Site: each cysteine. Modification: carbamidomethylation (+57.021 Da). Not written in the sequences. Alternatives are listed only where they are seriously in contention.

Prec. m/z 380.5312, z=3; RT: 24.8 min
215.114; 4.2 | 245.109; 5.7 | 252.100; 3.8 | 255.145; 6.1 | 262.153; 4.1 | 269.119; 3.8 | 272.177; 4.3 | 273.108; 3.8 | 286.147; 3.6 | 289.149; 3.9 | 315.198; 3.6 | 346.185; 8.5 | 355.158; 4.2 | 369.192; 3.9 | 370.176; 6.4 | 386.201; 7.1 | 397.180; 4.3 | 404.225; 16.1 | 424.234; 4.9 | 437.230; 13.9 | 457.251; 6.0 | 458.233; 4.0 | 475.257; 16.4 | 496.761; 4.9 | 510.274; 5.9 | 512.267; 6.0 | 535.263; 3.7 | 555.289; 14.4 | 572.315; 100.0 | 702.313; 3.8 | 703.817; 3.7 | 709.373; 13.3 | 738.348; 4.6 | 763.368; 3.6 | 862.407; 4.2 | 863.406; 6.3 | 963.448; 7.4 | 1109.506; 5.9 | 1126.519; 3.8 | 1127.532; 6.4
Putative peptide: MWLHPATQR 99%
Mods: none | Matched intensity: 58% | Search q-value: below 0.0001 | Protein: Coenzyme A biosynthesis bifunctional protein CoaBC (coaBC, A0A0H3CEG5) | Protein positions: 126-134 | Protein's organism: Caulobacter vibrioides | Neutral mass: 1138.572 Da | Order not fixed by the main ion series: M1-L3, T7-R9
Marked peaks: y3+ 404.225; y4+ 475.257; y5+ 572.315; y6+ 709.373; y2-NH3+ 286.147; y4-H2O+ 457.251; y4-NH3+ 458.233; y5-NH3+ 555.289; y6-H2O++ 346.185; int WLH 437.230

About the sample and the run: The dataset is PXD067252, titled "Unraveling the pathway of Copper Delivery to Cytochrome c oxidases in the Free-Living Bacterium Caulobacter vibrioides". Sample from Caulobacter vibrioides NA1000. Sample conditions: strain: NA1000; material: whole cells. Digestion: trypsin. Spectra were acquired on timsTOF Pro.